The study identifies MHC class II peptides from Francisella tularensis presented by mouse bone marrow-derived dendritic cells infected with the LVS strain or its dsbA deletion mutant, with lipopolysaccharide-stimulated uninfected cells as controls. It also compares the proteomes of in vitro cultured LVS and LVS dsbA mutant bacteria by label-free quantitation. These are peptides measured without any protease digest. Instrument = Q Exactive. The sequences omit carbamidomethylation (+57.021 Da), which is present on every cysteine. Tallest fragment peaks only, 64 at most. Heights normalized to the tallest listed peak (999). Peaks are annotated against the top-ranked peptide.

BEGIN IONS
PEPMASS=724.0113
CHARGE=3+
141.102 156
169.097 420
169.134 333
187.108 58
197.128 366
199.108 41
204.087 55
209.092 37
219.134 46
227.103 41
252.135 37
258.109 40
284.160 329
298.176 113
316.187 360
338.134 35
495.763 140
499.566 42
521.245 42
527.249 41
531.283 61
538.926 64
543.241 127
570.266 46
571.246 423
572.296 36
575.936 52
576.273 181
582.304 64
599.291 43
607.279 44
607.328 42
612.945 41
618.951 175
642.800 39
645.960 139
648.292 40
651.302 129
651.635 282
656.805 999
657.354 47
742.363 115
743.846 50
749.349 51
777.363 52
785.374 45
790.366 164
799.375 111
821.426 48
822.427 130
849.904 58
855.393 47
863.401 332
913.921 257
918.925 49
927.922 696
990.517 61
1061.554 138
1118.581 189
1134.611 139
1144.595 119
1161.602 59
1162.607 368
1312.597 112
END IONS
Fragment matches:
- y2 +VT, 219.134
- y3 +P, 316.187
- b5, 571.246
- b10^2, 599.291
- b11 +D, 1312.597
- b11^2, 656.805
- b14^2 +PST, 799.375
- b15^2 +Q, 863.401
- b16^2 +E, 927.922
- y3-18, 298.176
- b11-17^2, 648.292
- b14-18^2, 790.366
- b16-18^2, 918.925
- int. PSTQE, 543.241
Peptide call: SPRDDARVYHDPSTQEPVT, highly likely
Modifications: none; Theoretical neutral mass: 2169.0087 Da; Precursor error: +1.6 ppm; Share of listed intensity explained: 39%; Cleavages seen: 7 of 18; Protein match: Plectin (Plec, Q9QXS1); Protein positions: 3317-3335; Organism: Mus musculus; Neutral mass: 2169.012 Da; Order taken from the database: S1-D5, A6-H10, P12-T14, V18-T19